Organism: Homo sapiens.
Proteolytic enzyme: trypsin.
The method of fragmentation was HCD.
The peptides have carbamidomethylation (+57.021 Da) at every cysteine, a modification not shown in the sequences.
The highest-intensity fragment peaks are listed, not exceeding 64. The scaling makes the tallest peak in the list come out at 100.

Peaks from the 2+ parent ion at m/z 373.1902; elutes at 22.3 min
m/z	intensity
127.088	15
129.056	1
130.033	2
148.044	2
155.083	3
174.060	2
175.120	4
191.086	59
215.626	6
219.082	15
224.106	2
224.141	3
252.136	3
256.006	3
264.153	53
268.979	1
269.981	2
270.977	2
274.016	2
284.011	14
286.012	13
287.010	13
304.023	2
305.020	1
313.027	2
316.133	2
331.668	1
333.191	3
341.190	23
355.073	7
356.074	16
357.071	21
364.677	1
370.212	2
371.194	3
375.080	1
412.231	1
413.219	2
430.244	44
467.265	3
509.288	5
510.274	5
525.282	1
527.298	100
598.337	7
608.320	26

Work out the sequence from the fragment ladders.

Charge 2+ and m/z 373.1902 put the neutral mass of the precursor at 744.366 Da.

y ions in order from the C-terminus, measured from water plus a proton (19.018):
y1 175.120: +156.102 = R
y3 333.191: +158.071 = a gap that may be A + S, or G + T (this step gives no order)
y4 430.244: +97.053 = P
y5 527.298: +97.054 = P
y6 598.337: +71.039 = A
How far from the last y ion to MH+? 147.04 = M(+15.99)

b series, reading in from the N-terminus, initial value a proton (1.007):
b2 219.082: +218.075 = a gap that may be A + M(+15.99), or M + S (this step gives no order)
b3 316.133: +97.051 = P

Reading, N- to C-terminus: M[Oxidation]APP{158.071}R (unresolved stretches are given as masses).

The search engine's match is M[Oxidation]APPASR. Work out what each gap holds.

158.071 = AS (calculated 158.069)
Calculated mass 744.359 Da; observed 744.366 Da.

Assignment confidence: 99%
Fragment assignments:
mz,ion
175.12,y1
333.19,y3
430.24,y4
215.63,y4^2
527.30,y5
264.15,y5^2
598.34,y6
219.08,b2
316.13,b3
412.23,y4-18
413.22,y4-17
509.29,y5-18
510.27,y5-17
155.08,b2-64
252.14,b3-64
191.09,a2
341.19,precursor-64^2
364.68,precursor-17^2